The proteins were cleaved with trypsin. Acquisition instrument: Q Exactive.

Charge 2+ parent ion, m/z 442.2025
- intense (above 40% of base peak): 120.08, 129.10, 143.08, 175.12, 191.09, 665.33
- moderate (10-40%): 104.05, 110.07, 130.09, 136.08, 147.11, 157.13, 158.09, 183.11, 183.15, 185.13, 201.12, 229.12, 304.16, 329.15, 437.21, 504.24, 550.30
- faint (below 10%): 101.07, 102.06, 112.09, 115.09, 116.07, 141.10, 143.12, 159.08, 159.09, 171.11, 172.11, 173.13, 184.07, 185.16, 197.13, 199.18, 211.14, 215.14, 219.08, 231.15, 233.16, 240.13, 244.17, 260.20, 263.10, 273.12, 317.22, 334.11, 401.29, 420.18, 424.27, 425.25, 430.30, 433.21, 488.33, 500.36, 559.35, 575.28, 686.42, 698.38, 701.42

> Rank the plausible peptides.
SMDLFDR
Confidence: highly likely

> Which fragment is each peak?
104.05  Imm-M
112.09  Imm-R-NH3
120.08  Imm-F
158.09  y1-NH3
175.12  y1
191.09  a2
219.08  b2
273.12  y2-NH3
334.11  b3
420.18  y3-NH3
437.21  y3
550.30  y4
665.33  y5

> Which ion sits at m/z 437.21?
The peak at m/z 437.21 belongs to y3, i.e. the last 3 residues (FDR), charge 1+.

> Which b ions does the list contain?
b2 and b3.

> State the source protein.
Mitochondrial tricarboxylate transporter (NCU05075, Q7RWK9), residues 290 to 296.

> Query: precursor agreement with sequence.
We calculate m/z 442.2026, so the error is -0.1 ppm.